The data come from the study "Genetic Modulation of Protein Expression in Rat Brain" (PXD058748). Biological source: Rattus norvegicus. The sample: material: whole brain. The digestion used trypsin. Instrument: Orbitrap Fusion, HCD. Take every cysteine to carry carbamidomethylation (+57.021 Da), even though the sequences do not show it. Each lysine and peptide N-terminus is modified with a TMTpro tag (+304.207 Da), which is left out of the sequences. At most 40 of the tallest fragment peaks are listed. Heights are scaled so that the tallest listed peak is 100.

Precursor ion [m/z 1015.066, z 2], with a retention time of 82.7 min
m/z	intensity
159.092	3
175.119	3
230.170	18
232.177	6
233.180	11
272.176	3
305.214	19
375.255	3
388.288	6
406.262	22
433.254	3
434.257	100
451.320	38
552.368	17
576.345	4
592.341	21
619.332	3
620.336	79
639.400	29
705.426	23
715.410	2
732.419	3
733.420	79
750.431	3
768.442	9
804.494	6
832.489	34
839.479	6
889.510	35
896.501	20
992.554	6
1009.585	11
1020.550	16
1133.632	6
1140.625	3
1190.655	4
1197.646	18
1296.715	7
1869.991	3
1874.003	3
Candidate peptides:
1. EWLVGMLGAESTK, near certain, 99%
PTMs: only the fixed ones; Calculated mass: 2028.1211 Da; Cleavages seen: 12 of 12; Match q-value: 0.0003; Taxon: Rattus norvegicus; Order not shown by the fragments: none
Peak annotations: 159.092 (imm. W), 305.214 (cleaved tag), 406.262 (a1), 434.257 (b1), 451.320 (y1), 552.368 (y2), 592.341 (a2), 620.336 (b2), 639.400 (y3), 705.426 (a3), 715.410 (b3-18), 733.420 (b3), 750.431 (y4-18), 768.442 (y4), 804.494 (a4), 832.489 (b4), 839.479 (y5), 889.510 (b5), 896.501 (y6), 992.554 (y7-17), 1009.585 (y7), 1020.550 (b6), 1133.632 (b7), 1140.625 (y8), 1190.655 (b8), 1197.646 (y9), 1296.715 (y10)